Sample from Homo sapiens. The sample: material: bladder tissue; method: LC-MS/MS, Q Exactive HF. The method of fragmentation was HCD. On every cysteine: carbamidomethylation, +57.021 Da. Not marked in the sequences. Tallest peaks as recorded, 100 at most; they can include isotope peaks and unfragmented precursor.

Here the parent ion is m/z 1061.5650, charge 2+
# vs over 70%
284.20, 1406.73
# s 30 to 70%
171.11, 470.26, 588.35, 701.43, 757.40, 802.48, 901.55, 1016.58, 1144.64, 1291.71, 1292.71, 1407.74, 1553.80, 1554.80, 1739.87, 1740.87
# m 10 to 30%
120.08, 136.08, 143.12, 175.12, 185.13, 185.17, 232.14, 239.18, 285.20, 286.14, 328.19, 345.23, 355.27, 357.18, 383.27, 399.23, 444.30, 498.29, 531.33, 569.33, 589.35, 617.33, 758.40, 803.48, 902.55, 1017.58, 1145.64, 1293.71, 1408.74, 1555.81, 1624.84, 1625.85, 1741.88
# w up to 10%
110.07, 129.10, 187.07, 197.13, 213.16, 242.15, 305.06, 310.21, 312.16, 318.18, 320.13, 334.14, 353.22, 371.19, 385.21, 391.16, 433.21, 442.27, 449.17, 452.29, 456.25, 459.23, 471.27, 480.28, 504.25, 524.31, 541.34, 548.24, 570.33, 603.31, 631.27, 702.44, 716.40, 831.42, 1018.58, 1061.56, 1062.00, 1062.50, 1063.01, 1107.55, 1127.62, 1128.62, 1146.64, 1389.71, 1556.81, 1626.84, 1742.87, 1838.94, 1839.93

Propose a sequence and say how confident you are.
1) VALVDAFDFQDVTLGSVLGR (0.99)

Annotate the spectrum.
120.08: imm(F), 143.12: a2, 171.11: b2, 175.12: y1, 185.13: int AL, 185.17: int LV-CO, 187.07: int DA, 213.16: int LV, 232.14: y2, 284.20: b3, 285.20: b3+i, 286.14: int VDA, 328.19: int LVD, 334.14: int DAF, 345.23: y3, 355.27: a4, 383.27: b4, 391.16: int DFQ, 399.23: int ALVD, 433.21: int VDAF, 444.30: y4, 449.17: int DAFD, 480.28: b5-H2O, 498.29: b5, 531.33: y5, 541.34: a6, 569.33: b6, 570.33: b6+i, 588.35: y6, 589.35: y6+i, 701.43: y7, 702.44: y7+i, 716.40: b7, 802.48: y8, 803.48: y8+i, 831.42: b8, 901.55: y9, 902.55: y9+i, 1016.58: y10, 1017.58: y10+i, 1018.58: y10+2i, 1061.56: prec^2, 1127.62: y11-NH3, 1128.62: y11-NH3+i, 1144.64: y11, 1145.64: y11+i, 1146.64: y11+2i, 1291.71: y12, 1292.71: y12+i, 1293.71: y12+2i, 1389.71: y13-NH3, 1406.73: y13, 1407.74: y13+i, 1408.74: y13+2i, 1553.80: y14, 1554.80: y14+i, 1555.81: y14+2i, 1556.81: y14+3i, 1624.84: y15, 1625.85: y15+i, 1626.84: y15+2i, 1739.87: y16, 1740.87: y16+i, 1741.88: y16+2i, 1742.87: y16+3i, 1838.94: y17, 1839.93: y17+i

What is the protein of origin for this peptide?
Peroxisomal acyl-coenzyme A oxidase 1 (ACOX1, Q15067), residues 604 to 623.

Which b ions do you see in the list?
b2, b3, b4, b5, b6, b7 and b8.

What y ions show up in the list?
y1, y2, y3, y4, y5, y6, y7, y8, y9, y10, y11, y12, y13, y14, y15, y16 and y17.